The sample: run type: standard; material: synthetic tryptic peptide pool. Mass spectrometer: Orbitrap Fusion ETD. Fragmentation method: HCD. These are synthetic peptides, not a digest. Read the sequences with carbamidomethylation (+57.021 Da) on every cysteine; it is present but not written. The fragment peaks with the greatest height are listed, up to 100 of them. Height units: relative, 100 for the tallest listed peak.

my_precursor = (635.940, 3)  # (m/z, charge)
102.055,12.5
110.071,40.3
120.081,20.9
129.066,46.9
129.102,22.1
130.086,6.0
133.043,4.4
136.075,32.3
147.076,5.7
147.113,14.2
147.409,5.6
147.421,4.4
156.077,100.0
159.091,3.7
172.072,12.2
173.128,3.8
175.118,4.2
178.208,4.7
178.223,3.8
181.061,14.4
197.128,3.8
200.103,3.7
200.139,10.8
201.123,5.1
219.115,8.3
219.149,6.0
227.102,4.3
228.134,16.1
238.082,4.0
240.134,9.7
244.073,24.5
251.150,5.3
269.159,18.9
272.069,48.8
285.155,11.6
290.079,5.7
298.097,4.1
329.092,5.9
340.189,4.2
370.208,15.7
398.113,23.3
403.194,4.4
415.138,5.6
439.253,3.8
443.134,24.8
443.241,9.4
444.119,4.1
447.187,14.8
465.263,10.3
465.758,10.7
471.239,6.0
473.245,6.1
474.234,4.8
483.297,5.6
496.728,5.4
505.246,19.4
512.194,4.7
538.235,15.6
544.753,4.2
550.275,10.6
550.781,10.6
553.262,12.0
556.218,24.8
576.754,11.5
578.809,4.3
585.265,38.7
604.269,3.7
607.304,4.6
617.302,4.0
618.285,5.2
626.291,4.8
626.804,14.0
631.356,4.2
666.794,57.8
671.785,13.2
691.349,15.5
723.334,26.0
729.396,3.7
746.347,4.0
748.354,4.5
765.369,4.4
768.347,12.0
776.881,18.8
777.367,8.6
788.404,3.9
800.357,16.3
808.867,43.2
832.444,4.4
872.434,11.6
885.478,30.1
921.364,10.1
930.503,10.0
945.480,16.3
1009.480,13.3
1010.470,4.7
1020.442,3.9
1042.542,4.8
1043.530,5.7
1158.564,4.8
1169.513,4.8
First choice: ECGNLYCHNM[Oxidation]QLTLH [99%]
PTMs: oxidation on M10
Chemical formula: C78H120N24O26S3
Cleavages seen: 10 of 14
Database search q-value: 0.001
Measured neutral mass: 1904.798 Da
Stretches of unproven order: E1-C2, G3-N4, N9-Q11
Labelled peaks:
102.055: a1
110.071: imm. H
133.043: imm. C(cam)
136.075: imm. Y
156.077: y1
172.072: GN internal
200.139: NL-CO internal
228.134: NL internal
251.150: y2-H2O
269.159: y2
272.069: b2-H2O
285.155: GNL internal
290.079: b2
298.097: CH internal
329.092: b3-H2O
370.208: y3
443.134: b4-H2O
444.119: b4-NH3
473.245: y8-CH4SO²⁺
483.297: y4
496.728: y8-NH3²⁺
505.246: y8²⁺
553.262: y9-CH4SO²⁺
556.218: b5-H2O
576.754: y9-NH3²⁺
585.265: y9²⁺
666.794: y10²⁺
723.334: y11²⁺
800.357: y13-NH3²⁺
808.867: y13²⁺
872.434: y7
945.480: y8-CH4SO
1009.480: y8
1010.470: y8 13C
1169.513: y9